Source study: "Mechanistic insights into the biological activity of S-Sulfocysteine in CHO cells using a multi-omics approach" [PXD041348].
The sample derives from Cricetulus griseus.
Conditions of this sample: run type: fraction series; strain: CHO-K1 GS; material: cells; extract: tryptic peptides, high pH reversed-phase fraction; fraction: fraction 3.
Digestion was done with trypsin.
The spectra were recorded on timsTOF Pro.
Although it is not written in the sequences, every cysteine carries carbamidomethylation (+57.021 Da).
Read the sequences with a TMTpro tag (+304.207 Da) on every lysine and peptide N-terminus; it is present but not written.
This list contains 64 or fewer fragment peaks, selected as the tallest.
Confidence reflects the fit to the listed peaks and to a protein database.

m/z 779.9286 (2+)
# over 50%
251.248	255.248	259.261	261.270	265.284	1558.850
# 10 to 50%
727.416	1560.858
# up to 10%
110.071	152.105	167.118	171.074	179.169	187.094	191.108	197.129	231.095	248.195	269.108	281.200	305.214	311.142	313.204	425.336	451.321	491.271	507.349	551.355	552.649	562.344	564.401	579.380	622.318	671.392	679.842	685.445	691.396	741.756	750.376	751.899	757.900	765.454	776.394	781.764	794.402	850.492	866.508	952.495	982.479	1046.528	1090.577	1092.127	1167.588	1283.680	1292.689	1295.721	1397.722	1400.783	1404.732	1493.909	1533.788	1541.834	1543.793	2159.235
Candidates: {"ADMATWQK": "90%"}
PTMs: only the fixed ones
Molecular formula: C57[13C]14H113N13[15N]4O19S
Monoisotopic mass: 1557.8470 Da
Share of listed intensity explained: 18%
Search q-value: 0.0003
Protein match: NOP14 nucleolar protein (Nop14, A0A8C2LPU1)
Protein positions: 660-667
Species: Cricetulus griseus
Annotation:
305.214: whole tag
451.321: y1
491.271: b2
562.344: y2-NH3
579.380: y2
622.318: b3
765.454: y3
776.394: b5-H2O
794.402: b5
866.508: y4
1558.850: precursor